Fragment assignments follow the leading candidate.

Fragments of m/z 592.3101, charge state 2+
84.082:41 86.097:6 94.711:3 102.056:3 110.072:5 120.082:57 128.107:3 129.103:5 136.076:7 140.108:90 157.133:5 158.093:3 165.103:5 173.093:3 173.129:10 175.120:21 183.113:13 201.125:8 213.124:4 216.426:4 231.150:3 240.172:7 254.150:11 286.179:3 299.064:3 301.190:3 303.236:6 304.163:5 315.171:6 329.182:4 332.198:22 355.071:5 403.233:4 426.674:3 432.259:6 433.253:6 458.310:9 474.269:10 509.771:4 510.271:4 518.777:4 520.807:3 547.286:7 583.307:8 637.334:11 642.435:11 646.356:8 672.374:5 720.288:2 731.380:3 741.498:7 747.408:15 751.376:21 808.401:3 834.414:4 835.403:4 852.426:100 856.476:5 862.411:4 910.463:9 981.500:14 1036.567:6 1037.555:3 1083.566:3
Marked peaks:
102.056 imm E
120.082 imm F
136.076 imm Y
158.093 y(1)-NH3
175.120 y(1)
286.179 internal K(prop)T
304.163 y(2)
315.171 b(2)-NH3
332.198 b(2)
403.233 y(3)
474.269 y(4)
509.771 y(8)-H2O(2+)
510.271 y(8)-H2O(2+) 13C
518.777 y(8)(2+)
547.286 b(4)
583.307 parent-H2O(2+)
637.334 y(5)
751.376 y(6)
834.414 y(7)-H2O
835.403 y(7)-NH3
852.426 y(7)
Candidates, best first:
1. FK(prop)TNYAVER (prob. 90%)
Modified residues: propionylation on K2 | Formula: C54H82N14O16 | Monoisotopic mass: 1182.6033 Da | Precursor error: +2.0 ppm | Matched intensity: 45% | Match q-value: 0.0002 | Protein match: Transducin beta-like protein 3 (TBL3, Q12788) | Position in protein: 11-19 | Species: Homo sapiens

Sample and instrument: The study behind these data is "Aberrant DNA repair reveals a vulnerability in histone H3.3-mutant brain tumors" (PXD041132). The origin of the sample is Homo sapiens. Sample details: strain: U2OS; material: cells (histone gel bands from total extract). Protein cleavage by trypsin. Acquisition details: instrument Q Exactive HF, fragmentation HCD.